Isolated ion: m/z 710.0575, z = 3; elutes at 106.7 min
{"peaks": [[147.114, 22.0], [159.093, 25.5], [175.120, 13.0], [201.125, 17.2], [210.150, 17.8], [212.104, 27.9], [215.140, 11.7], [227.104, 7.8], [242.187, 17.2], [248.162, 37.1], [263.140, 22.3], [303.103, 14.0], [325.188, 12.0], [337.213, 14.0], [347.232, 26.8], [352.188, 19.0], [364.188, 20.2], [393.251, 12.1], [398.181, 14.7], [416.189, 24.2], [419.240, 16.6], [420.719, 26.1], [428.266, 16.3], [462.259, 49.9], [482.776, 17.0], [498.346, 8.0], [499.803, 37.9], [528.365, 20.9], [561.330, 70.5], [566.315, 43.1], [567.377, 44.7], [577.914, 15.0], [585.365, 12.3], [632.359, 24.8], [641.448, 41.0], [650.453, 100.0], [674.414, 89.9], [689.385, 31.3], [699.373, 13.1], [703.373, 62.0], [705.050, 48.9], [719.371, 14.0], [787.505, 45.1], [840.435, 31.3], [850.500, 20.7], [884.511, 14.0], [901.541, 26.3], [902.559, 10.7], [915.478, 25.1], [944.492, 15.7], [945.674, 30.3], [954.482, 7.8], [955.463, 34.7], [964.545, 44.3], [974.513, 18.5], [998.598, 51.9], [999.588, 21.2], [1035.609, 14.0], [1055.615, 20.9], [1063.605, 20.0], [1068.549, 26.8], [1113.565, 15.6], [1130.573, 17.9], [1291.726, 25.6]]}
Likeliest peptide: KIWGFGPEGTGPNLLVDVTK (confidence 99%)
Mass error: +6.7 ppm; Bonds covered: 15 of 19; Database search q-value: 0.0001
Labelled peaks: y1+ = 147.11, y2+ = 248.16, y3+ = 347.23, y4+ = 462.26, y5+ = 561.33, y6+ = 674.41, y7+ = 787.51, y8+ = 901.54, y9+ = 998.60, y9++ = 499.80, y10+ = 1055.62, b2+ = 242.19, b3+ = 428.27, b5+ = 632.36, b6+ = 689.39, b8+ = 915.48, b11+ = 1130.57, y8-NH3+ = 884.51, b9-H2O+ = 954.48, b14-NH3++ = 719.37, int VT = 201.13, int PN = 212.10, int PE = 227.10, int PNL = 325.19, immonium W = 159.09

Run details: The study's record names Ixodes scapularis and Oryctolagus cuniculus. Experimental condition: extract: urea protein extract, trypsin digest. Proteolysis was carried out with trypsin. Data acquired on Q Exactive HF.